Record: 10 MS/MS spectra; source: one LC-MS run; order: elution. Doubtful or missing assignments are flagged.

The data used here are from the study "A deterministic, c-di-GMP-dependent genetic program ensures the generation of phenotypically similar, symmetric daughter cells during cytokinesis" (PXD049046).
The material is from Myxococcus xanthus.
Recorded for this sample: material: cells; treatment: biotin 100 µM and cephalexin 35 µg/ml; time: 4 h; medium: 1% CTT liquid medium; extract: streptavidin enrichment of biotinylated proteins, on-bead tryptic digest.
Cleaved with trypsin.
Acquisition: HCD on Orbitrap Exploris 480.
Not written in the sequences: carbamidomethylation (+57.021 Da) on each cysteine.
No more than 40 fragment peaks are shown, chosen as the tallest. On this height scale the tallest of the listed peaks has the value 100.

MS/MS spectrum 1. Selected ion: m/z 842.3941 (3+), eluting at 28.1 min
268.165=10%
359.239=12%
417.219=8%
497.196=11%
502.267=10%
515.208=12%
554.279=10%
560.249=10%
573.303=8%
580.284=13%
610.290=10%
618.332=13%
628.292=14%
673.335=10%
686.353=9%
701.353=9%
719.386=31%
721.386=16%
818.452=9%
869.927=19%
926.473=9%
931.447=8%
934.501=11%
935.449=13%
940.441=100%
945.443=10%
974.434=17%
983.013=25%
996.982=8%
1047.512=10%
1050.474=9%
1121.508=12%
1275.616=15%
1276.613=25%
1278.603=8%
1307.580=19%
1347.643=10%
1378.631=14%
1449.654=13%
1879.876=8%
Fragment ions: internal-IPG = 268.165, y4+ = 417.219, internal-PGLYA = 502.267, b5-H2O+ = 515.208, y5+ = 554.279, internal-PGLYAA = 573.303, b6-H2O+ = 628.292, y6+ = 701.353, y18-H2O++ = 931.447, y8+ = 935.449, y18++ = 940.441, y19++ = 996.982, y20++ = 1047.512, y9+ = 1050.474, y10+ = 1121.508, b13+ = 1275.616, y12+ = 1307.580, y13+ = 1378.631, y14+ = 1449.654, y18+ = 1879.876
Top hit: N[Deamidated]QSTTIPGLYAAGEADYAFHGANR (prob. 80%) or NQ[Deamidated]STTIPGLYAAGEADYAFHGANR (prob. 15%)
The site of the modification is ambiguous.

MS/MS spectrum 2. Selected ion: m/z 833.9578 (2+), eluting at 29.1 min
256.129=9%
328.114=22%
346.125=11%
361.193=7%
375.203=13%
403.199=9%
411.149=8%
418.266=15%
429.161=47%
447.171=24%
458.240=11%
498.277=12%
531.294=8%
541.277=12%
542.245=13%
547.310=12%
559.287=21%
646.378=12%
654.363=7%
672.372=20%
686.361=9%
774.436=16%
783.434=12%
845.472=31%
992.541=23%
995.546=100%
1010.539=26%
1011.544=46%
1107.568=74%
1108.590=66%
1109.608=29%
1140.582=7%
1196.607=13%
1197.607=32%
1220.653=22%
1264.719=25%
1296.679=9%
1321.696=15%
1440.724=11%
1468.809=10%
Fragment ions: b3+ = 256.129, a4+ = 375.203, b4+ = 403.199, internal-PGFGV = 458.240, y7++ = 498.277, a6+ = 531.294, b6-H2O+ = 541.277, b6+ = 559.287, b7-H2O+ = 654.363, b7+ = 672.372, y13++ = 783.434, y7+ = 995.546, y10+ = 1264.719, y12+ = 1468.809
Top hit: TPGFGVIPK[Biotin]AQGLR (prob. 35%)

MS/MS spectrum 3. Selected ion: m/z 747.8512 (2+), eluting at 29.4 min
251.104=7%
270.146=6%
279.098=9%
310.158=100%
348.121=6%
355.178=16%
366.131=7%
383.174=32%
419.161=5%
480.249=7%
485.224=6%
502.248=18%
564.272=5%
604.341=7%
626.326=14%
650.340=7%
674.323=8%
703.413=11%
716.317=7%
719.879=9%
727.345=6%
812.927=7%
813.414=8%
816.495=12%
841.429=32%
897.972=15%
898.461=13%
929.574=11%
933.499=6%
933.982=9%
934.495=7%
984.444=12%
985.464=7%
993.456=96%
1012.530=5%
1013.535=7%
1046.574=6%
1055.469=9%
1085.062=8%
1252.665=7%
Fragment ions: b2-NH3+ = 485.224, b2+ = 502.248, y6+ = 650.340, y10++ = 674.323, y9+ = 993.456
Top hit: FK[Biotin]PMDMGLAMK (prob. 40%)

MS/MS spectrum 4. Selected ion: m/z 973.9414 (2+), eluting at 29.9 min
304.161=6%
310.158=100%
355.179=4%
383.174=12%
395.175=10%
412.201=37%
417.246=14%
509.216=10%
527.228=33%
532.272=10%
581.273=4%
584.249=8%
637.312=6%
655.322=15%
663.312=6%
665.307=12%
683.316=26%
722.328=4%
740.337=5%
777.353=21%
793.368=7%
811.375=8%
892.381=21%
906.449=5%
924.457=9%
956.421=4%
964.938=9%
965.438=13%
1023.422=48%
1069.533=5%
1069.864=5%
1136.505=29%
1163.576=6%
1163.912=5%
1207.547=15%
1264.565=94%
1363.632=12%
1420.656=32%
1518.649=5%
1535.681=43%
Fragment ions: y2+ = 304.161, b2-NH3+ = 395.175, b2+ = 412.201, y3+ = 417.246, b3-H2O+ = 509.216, b3+ = 527.228, y4+ = 532.272, b4+ = 584.249, a5+ = 655.322, y5+ = 663.312, b5-H2O+ = 665.307, b5+ = 683.316, b6-H2O+ = 722.328, b6+ = 740.337, y6+ = 777.353, b7-H2O+ = 793.368, b7+ = 811.375, y7+ = 892.381, b8-H2O+ = 906.449, b8+ = 924.457, p-H2O++ = 964.938, p-H2O++ M+1 = 965.438, y8+ = 1023.422, y9+ = 1136.505, y10+ = 1207.547, y11+ = 1264.565, y12+ = 1363.632, y13+ = 1420.656, y14-NH3+ = 1518.649, y14+ = 1535.681
Top hit: GK[Biotin]DGVGAIMDNMDLER (prob. 90%)
Calculated monoisotopic mass: 1945.8696 Da
Bond coverage: 13 of 15
Protein: Elongation factor G 1 (fusA1, Q1D9P5)
Stretches of unproven order: G1-K2, E15-R16

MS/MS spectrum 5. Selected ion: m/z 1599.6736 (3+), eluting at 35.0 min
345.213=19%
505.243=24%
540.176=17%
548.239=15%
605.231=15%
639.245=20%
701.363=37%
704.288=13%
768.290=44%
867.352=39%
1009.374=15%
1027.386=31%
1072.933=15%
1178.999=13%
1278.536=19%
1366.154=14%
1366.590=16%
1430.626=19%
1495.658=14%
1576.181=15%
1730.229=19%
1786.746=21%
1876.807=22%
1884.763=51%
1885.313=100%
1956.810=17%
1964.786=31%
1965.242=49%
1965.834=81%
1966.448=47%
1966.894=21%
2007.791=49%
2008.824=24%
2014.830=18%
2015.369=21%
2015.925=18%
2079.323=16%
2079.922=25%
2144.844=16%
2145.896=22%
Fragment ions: y3+ = 345.213, y4+ = 505.243, b4+ = 540.176, b5+ = 639.245, y6+ = 701.363, b6+ = 768.290, b7+ = 867.352, b8-H2O+ = 1009.374, b8+ = 1027.386, y18++ = 1072.933, y20++ = 1178.999, y11+ = 1278.536, y23++ = 1366.590, y25++ = 1430.626, y29++ = 1730.229, y32-NH3++ = 1876.807, y32++ = 1885.313, y33-NH3++ = 1956.810, y17+ = 2007.791, y34++ = 2014.830, y18+ = 2144.844
Top hit: YTDCVEVCPVNCFYEGAN[Deamidated]FLVIHPDECIDCGACEPVCPTK picked at isotope +1 (prob. 85%)
Calculated monoisotopic mass: 4794.9814 Da
Bond coverage: 15 of 39
Protein: Ferredoxin (BHS09_14745, A0A4Y6AGX4)
Stretches of unproven order: Y1-C4, P9-N11, C12-E15, G16-A17, N18-L20, V21-I22, P24-D29, C30-E34, P35-V36, P38-K40

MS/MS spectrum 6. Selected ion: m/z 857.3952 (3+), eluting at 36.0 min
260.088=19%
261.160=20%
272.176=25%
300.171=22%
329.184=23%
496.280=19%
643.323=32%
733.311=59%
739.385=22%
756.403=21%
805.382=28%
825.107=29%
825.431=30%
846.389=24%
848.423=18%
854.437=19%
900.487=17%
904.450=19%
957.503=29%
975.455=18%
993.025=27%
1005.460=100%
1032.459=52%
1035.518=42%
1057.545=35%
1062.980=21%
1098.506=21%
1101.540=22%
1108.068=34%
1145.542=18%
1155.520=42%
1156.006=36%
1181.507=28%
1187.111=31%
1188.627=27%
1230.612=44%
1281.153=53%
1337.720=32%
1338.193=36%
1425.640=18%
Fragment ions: b2+ = 261.160, y7+ = 733.311, y8+ = 846.389, y9+ = 975.455, y19++ = 1005.460, y10+ = 1032.459, y20++ = 1062.980, y21++ = 1098.506, y11+ = 1145.542, y22++ = 1155.520, b11+ = 1181.507, b13+ = 1425.640
Top hit: LFNADPDTDAVIMIGEIGGDAEER, carrying a sodium ion in place of a proton (+21.982 Da) at an undetermined site (prob. 40%)

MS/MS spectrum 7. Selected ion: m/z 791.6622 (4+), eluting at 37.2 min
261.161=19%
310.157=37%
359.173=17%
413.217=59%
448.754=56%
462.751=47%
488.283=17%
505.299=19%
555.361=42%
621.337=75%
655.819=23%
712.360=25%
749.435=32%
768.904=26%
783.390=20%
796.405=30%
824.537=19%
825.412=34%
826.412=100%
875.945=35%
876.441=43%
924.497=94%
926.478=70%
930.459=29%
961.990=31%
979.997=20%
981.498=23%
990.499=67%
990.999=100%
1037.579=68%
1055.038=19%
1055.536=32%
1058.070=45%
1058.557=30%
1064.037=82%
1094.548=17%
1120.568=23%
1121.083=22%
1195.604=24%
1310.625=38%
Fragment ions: internal-IF = 261.161, b6++ = 413.217, b7++ = 462.751, y5+ = 621.337, y11++ = 655.819, y12++ = 712.360, y6+ = 749.435, y13++ = 768.904, y14++ = 826.412, y15++ = 875.945, y15++ M+1 = 876.441, b7+ = 924.497, y16++ = 926.478, y17++ = 961.990, y18-H2O++ = 981.498, y18++ = 990.499, y18++ M+1 = 990.999, b8+ = 1037.579, y19-H2O++ = 1055.038, y19-NH3++ = 1055.536, y19++ = 1064.037, y9+ = 1094.548, y20++ = 1120.568, y10+ = 1195.604, y11+ = 1310.625
Top hit: KLGGDK[Biotin]VIFGATVDLLDTETDKPVSYR (prob. 75%) or K[Biotin]LGGDKVIFGATVDLLDTETDKPVSYR (prob. 15%)
The site of the modification is ambiguous.
Protein: Transcription elongation factor GreA (greA, A0AAE6G014)

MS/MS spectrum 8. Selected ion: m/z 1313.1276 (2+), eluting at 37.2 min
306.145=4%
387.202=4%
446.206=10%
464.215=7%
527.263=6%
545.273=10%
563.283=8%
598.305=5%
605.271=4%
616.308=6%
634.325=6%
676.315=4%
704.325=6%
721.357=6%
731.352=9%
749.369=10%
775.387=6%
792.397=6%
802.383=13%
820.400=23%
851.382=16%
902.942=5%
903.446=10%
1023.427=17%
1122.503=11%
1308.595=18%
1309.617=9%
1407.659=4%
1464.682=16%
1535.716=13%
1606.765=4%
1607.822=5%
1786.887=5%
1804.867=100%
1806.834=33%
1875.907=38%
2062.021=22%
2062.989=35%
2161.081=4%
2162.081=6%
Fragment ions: internal-SFA = 306.145, b5-H2O+ = 446.206, b5+ = 464.215, b6-H2O+ = 545.273, b6+ = 563.283, y13++ = 704.325, b7-H2O+ = 731.352, b7+ = 749.369, b8-H2O+ = 802.383, b8+ = 820.400, y7+ = 851.382, y18++ = 902.942, y18++ M+1 = 903.446, y9+ = 1023.427, y10+ = 1122.503, y12+ = 1308.595, y13+ = 1407.659, y14+ = 1464.682, y15+ = 1535.716, y16+ = 1606.765, y18+ = 1804.867, y19+ = 1875.907, y21+ = 2161.081, y21+ M+1 = 2162.081
Top hit: GTSFAVWAPTAAGVSVVGDFNGWDGR picked at isotope +1 (prob. 90%)
Calculated monoisotopic mass: 2623.2455 Da
Bond coverage: 12 of 25
Protein: 1,4-alpha-glucan branching enzyme GlgB (glgB, Q1D654)
Stretches of unproven order: G1-A5, P9-T10, S15-V16, G18-D19, F20-R26

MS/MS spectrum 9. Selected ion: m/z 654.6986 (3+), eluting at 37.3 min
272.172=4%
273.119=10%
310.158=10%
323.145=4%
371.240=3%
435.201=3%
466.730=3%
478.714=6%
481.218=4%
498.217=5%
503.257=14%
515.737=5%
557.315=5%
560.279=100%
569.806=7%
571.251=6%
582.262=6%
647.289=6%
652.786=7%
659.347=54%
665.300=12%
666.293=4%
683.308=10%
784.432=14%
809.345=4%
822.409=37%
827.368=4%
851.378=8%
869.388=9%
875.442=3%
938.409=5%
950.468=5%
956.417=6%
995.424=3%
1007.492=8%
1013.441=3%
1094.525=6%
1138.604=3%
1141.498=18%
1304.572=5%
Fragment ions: y2+ = 272.172, y3+ = 371.240, y9++ = 569.806, y8+ = 784.432, y9+ = 1138.604
Top hit: LVGGVVDAIK[Biotin]GGIADVPR (prob. 40%)

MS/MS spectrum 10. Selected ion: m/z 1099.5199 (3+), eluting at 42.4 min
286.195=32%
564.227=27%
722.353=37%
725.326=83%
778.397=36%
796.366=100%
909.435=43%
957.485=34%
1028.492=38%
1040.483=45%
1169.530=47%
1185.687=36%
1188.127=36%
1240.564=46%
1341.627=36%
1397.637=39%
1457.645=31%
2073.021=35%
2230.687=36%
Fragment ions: y6+ = 725.326, b13++ = 778.397, y7+ = 796.366, y8+ = 909.435, b7+ = 957.485, b8+ = 1028.492, y9+ = 1040.483, y10+ = 1169.530, y11+ = 1240.564, y12+ = 1341.627
Top hit: LMGLGK[Biotin]MATANQLVDADTAEMIAGDYGWK (prob. 35%)